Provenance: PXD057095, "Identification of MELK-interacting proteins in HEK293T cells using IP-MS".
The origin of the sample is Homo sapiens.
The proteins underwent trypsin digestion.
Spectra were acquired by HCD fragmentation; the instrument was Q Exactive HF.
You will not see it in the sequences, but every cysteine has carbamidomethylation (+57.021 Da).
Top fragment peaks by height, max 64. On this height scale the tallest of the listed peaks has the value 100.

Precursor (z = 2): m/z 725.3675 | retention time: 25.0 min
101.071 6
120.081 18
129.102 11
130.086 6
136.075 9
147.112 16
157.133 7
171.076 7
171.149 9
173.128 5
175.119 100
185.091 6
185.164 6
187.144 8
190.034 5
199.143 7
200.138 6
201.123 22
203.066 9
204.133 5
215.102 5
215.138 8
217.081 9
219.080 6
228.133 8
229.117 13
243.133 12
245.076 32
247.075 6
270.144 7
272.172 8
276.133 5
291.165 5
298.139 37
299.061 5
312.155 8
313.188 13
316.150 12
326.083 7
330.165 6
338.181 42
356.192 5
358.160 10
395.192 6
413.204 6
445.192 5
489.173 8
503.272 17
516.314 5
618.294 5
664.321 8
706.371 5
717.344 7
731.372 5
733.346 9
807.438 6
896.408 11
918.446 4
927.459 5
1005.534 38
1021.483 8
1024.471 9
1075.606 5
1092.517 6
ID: DSLEPTYQQLQK, probability 0.99
Mods: none | Formula: C63H100N16O23 | Precursor error: +3.9 ppm | Bond coverage: 6 of 11 | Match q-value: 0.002 | Protein match: Tetratricopeptide repeat protein 28 (TTC28, Q96AY4) | Location: 177-188 | Organism: Homo sapiens | Neutral mass: 1448.720 Da | Order not fixed by the main ion series: D1-S2, P5-T6, Y7-Q8, Q9-Q11
Fragment assignments: Q immonium 101.071, y1-18 129.102, y1-17 130.086, Y immonium 136.075, y1 147.112, b2 203.066, b3-18 298.139, int(SLE-18) 312.155, b3 316.150, int(SLE) 330.165, b4 445.192, y8^2 503.272, y4 516.314, int(PTYQQL) 731.372, y6 807.438, y8 1005.534